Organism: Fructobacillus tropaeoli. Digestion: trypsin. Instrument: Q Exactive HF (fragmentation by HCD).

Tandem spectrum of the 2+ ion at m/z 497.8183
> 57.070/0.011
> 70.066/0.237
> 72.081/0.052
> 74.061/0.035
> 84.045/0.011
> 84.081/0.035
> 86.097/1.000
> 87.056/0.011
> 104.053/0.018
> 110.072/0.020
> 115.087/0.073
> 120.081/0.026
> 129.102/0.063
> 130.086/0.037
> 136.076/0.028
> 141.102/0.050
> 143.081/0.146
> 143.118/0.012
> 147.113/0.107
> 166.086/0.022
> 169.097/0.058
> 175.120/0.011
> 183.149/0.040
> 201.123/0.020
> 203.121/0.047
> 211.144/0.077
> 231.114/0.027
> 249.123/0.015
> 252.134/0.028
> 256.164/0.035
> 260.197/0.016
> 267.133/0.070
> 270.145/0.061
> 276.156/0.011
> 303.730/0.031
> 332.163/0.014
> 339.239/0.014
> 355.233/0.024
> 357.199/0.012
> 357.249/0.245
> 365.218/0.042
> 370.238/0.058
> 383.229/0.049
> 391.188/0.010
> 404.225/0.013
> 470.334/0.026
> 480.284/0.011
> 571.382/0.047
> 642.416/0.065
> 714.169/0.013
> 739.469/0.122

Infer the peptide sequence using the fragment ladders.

Neutral precursor mass: 993.622 Da, from m/z 497.8183 at charge 2+.

With water plus a proton (19.018) as the starting point, the y ladder from the C-terminus reads:
y1 147.113: +128.095 = K
y2 260.197: +113.084 = L/I
y3 357.249: +97.052 = P
y4 470.334: +113.085 = L/I
y5 571.382: +101.048 = T
y6 642.416: +71.034 = A
y7 739.469: +97.053 = P
Step from the final y ion to the whole peptide (MH+): 255.16 = perhaps R + V (order unknown)

b ions in order from the N-terminus, measured from a proton (1.007):
b2 143.081: +142.074 = perhaps A + A
b3 256.164: +113.083 = L/I

Sequence with mass gaps: <142.074>LPATLPLK. I and L are not distinguished.

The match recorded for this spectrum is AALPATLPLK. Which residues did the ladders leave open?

142.074: AA, 142.074 by calculation
The whole peptide comes to 993.622 Da, against 993.622 measured.

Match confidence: firm, 99%
Explained peaks: y(1) (147.113); y(2) (260.197); y(3) (357.249); y(4) (470.334); y(5) (571.382); y(6) (642.416); y(7) (739.469); y(7)++ (370.238); b(2) (143.081); b(3) (256.164); y(1)-H2O (129.102); y(1)-NH3 (130.086); y(3)-H2O (339.239); a(2) (115.087); internal PA-CO (141.102); internal PA (169.097); internal LP-CO (183.149); internal LP (211.144); internal PAT-H2O (252.134); internal PAT (270.145); internal LPAT (383.229); internal PATLP (480.284); imm P (70.066); imm T (74.061); imm K-NH3 (84.081); imm L/I (86.097)